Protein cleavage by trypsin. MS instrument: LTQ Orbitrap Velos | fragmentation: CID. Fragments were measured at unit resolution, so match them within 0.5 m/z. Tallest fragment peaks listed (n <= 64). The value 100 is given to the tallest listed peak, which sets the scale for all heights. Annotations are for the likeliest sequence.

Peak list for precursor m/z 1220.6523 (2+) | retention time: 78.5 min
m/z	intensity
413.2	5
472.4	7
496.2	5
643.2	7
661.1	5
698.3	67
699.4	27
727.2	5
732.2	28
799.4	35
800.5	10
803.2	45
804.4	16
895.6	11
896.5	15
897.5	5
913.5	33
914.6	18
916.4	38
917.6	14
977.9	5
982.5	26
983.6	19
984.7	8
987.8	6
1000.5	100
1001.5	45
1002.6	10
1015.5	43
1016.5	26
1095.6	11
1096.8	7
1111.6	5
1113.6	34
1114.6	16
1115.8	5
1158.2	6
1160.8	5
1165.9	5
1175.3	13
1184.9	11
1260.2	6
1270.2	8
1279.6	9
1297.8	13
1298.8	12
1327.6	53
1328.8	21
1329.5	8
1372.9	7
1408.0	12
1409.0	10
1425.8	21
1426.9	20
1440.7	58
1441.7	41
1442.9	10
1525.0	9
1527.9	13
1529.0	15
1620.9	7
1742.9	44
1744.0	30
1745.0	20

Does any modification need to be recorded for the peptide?
Yes, list acetylation on the N-terminus.

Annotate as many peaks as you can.
413.2  b4-H2O
472.4  y4
643.2  b6-H2O
661.1  b6
698.3  y6
699.4  y6 isotope
732.2  b7
799.4  y7
800.5  y7 isotope
803.2  b8
804.4  b8 isotope
896.5  y8-NH3
897.5  y8-NH3 isotope
913.5  y8
914.6  y8 isotope
916.4  b9
982.5  y9-H2O
983.6  y9-H2O isotope
1000.5  y9
1001.5  y9 isotope
1015.5  b10
1016.5  b10 isotope
1095.6  y10-H2O
1096.8  y10-H2O isotope
1113.6  y10
1114.6  y10 isotope
1297.8  y12
1298.8  y12 isotope
1327.6  b13
1328.8  b13 isotope
1425.8  y13
1426.9  y13 isotope
1440.7  b14
1441.7  b14 isotope
1525.0  y14
1620.9  y15-NH3
1742.9  b17
1744.0  b17 isotope

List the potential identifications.
[Acetyl]-AESTTEAALVQALISNTPEALLR [confident]